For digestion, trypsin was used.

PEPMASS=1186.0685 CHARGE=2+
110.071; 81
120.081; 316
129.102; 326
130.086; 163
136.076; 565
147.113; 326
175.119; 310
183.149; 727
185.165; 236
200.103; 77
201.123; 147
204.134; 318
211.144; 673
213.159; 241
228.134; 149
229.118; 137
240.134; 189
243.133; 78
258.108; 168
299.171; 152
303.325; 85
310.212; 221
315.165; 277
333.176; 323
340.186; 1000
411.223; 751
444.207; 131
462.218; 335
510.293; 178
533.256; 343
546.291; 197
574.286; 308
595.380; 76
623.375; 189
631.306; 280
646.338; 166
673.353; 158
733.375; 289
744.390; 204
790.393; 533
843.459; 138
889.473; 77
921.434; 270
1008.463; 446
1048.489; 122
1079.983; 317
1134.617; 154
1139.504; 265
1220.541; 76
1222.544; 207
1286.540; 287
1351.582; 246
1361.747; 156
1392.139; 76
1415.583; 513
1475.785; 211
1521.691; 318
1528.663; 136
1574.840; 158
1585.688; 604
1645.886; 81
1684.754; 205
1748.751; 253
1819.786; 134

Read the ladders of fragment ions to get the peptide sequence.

The 2+ precursor at m/z 1186.0685 corresponds to a neutral mass of 2370.122 Da.

Starting from water plus a proton (19.018), the y series reads from the C-terminus:
y1 147.113: +128.095 = K
y2 204.134: +57.021 = G
y3 333.176: +129.042 = E
y4 462.218: +129.042 = E
y5 533.256: +71.038 = A
y6 646.338: +113.082 = L/I
y7 733.375: +87.037 = S
y8 790.393: +57.018 = G
y9 921.434: +131.041 = M
y10 1008.463: +87.029 = S
y11 1139.504: +131.041 = M
y12 1286.540: +147.036 = M(+15.99)
y13 1415.583: +129.043 = E
y14 1528.663: +113.080 = L/I
y15 1585.688: +57.025 = G
y16 1748.751: +163.063 = Y
y17 1819.786: +71.035 = A
Difference between MH+ and the last y ion: 551.34 = a gap (residues unknown)

b series read N-terminus first; origin at a proton (1.007):
b2 213.159: +212.152 = tentatively L/I + V, order unknown
b3 310.212: +97.053 = P
b ion 623.375: +313.163 = a gap (residues unknown)
b ion 843.459: +220.084 = tentatively G + Y, order unknown

Across the two ladders, b 310.212 to the complement of y 1819.786: 242.14 = tentatively E + L/I, or K + N, order unknown

From these steps alone: [gap 212.152]P[gap 242.14]AYGLEM(ox)MSMGSLAEEGK. L is written for L/I.

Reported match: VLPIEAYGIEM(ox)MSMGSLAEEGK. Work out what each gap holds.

212.152 Da is VL, whose residues add up to 212.152.
242.14 Da is IE, whose residues add up to 242.127.
Calculated mass 2370.116 Da; observed 2370.122 Da.

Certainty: very likely, 95%
Annotation:
129.102,y1-H2O
130.086,y1-NH3
136.076,Y immonium
147.113,y1
183.149,int. LP-CO
185.165,a2
201.123,int. SL
204.134,y2
211.144,int. LP
213.159,b2
243.133,int. IE
310.212,b3
315.165,y3-H2O
333.176,y3
340.186,int. PIE
411.223,int. PIEA
444.207,y4-H2O
462.218,y4
533.256,y5
574.286,int. PIEAY
595.380,a6
623.375,b6
631.306,int. PIEAYG
646.338,y6
733.375,y7
790.393,y8
843.459,b8
921.434,y9
1008.463,y10
1079.983,y20²⁺
1139.504,y11
1222.544,y12-CH4SO
1286.540,y12
1351.582,y13-CH4SO
1415.583,y13
1521.691,y15-CH4SO
1528.663,y14
1585.688,y15
1684.754,y16-CH4SO
1748.751,y16
1819.786,y17